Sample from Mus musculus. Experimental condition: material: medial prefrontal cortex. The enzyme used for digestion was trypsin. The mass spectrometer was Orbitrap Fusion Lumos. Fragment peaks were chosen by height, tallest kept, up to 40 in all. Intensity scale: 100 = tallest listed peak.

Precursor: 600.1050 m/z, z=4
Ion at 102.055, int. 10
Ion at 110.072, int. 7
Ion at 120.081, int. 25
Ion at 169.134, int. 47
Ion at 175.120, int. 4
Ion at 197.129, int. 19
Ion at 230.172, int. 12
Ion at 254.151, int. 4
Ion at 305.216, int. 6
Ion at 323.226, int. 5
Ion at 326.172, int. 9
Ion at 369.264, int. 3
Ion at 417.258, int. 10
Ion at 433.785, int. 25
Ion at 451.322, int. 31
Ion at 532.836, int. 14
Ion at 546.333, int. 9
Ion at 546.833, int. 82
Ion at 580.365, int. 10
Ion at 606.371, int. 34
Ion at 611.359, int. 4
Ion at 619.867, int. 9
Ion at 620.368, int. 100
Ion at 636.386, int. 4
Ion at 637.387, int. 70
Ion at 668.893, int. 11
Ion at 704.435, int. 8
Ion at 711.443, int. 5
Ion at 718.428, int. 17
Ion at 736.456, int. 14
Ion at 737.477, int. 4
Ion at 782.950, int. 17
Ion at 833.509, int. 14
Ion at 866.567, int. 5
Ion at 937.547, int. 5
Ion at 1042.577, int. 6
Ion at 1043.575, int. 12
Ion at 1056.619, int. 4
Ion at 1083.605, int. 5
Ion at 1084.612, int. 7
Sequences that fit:
#1 [TMTpro]-K[TMTpro]EPEFPVEPVGEK[TMTpro]	99%
Chemical formula: C92[13C]21H180N18[15N]6O31 | Monoisotopic mass: 2396.3773 Da | Precursor mass error: +5.7 ppm | Bond coverage: 11 of 12 | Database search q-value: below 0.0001 | Taxon: Mus musculus | Measured neutral mass: 2396.391 Da | Stretches of unproven order: P3-E4
Fragment annotation: Imm-E (102.055), Imm-F (120.081), PV-CO internal (169.134), PV internal (197.129), PVG internal (254.151), tag ion (305.216), PVE internal (326.172), b1^2+ (369.264), y5^2+ (417.258), b2^2+ (433.785), y1 (451.322), b4^2+ (546.833), y2 (580.365), b5-H2O^2+ (611.359), b5^2+ (620.368), y3 (637.387), b6^2+ (668.893), b7^2+ (718.428), y4 (736.456), b8^2+ (782.950), y5 (833.509), b2 (866.567)